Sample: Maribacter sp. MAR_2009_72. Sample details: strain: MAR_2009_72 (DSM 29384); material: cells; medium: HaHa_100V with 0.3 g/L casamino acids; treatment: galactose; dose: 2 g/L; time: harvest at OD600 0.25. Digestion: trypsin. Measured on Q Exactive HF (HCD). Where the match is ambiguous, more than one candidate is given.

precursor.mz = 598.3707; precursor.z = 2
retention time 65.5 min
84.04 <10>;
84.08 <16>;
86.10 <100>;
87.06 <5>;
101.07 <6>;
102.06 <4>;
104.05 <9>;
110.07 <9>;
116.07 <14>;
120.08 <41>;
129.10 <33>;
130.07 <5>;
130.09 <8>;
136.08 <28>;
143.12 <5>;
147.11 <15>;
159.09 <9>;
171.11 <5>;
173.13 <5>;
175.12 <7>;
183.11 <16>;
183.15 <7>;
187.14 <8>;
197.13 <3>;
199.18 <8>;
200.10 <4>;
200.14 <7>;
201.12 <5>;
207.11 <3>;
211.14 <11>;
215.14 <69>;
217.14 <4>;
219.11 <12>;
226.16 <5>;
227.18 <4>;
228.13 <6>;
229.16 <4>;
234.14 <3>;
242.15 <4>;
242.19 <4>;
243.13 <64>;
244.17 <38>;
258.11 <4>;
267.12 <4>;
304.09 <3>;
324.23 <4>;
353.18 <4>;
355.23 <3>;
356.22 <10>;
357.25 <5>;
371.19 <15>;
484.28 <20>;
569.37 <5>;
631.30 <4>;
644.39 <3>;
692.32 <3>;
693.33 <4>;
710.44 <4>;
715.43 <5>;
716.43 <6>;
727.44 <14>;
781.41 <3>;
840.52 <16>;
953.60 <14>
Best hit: VE(me)IIEQLIPK (confidence 0.90)
Mass error: +3.7 ppm; Matched intensity: 66%; Backbone bonds with an ion: 6 of 9; From protein: ATP synthase gamma chain (atpG, A0A1H4L7V5); Residues: 210-219; Order not fixed by the main ion series: V1-E2, E5-L7
Matched peaks: 86.10 = Imm-L/I | 215.14 = a(2)+ | 243.13 = b(2)+ | 244.17 = y(2)+ | 129.10 = y(1)-H2O+ | 484.28 = internal-IIEQ | 84.08 = Imm-K-NH3 | 840.52 = y(7)+ | 147.11 = y(1)+ | 371.19 = internal-IEQ | 953.60 = y(8)+ | 727.44 = y(6)+ | 211.14 = internal-IP | 84.04 = Imm-E-H2O | 356.22 = b(3)+ | 199.18 = internal-II-CO | 130.09 = y(1)-NH3+ | 183.15 = internal-IP-CO | 101.07 = Imm-Q | 357.25 = y(3)+ | 226.16 = y(2)-H2O+ | 227.18 = internal-II | 324.23 = internal-LIP | 353.18 = internal-IEQ-H2O | 102.06 = Imm-E | 242.15 = internal-QL | 258.11 = internal-EQ | 355.23 = internal-QLI